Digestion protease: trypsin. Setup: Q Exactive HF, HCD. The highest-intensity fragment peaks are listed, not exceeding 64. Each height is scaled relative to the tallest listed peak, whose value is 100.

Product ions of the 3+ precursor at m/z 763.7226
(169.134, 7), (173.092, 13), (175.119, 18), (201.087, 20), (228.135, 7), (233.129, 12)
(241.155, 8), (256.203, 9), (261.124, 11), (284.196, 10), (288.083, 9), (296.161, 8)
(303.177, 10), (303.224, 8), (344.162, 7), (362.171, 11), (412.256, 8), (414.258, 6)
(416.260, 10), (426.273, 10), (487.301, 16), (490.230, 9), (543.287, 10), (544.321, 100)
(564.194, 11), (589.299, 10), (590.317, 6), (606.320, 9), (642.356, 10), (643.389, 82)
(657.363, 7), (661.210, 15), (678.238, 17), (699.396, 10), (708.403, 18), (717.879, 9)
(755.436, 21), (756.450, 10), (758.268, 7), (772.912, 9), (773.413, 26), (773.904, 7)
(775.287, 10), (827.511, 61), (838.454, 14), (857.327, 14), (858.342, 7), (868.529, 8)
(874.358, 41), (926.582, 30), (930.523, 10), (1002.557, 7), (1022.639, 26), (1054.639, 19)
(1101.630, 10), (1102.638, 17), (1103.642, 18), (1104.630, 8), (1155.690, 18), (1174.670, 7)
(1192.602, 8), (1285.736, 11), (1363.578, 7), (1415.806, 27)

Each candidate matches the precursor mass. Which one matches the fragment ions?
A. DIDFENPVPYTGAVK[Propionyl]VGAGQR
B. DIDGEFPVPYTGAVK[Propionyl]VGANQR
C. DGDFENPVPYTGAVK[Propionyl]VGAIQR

Best fit: C

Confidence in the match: 90%
Interpreted peaks: y1 (175.119) | y2 (303.177) | y3 (416.260) | y4 (487.301) | y5 (544.321) | y6 (643.389) | y7 (827.511) | y7 2+ (414.258) | y8 (926.582) | y10 (1054.639) | y11 (1155.690) | y13 (1415.806) | y13 2+ (708.403) | b3 (288.083) | b5 (564.194) | b6 (678.238) | b7 (775.287) | b8 (874.358) | b13 (1363.578) | y13-H2O 2+ (699.396) | b6-NH3 (661.210) | b7-NH3 (758.268) | b8-NH3 (857.327) | internal-GAV (228.135) | internal-PY-CO (233.129) | internal-VK[Propionyl]-CO (256.203) | internal-PY (261.124) | internal-VK[Propionyl] (284.196) | internal-PYT-H2O (344.162) | internal-PYT (362.171) | internal-GAVK[Propionyl] (412.256) | internal-PYTGA (490.230) | internal-PYTGAV (589.299)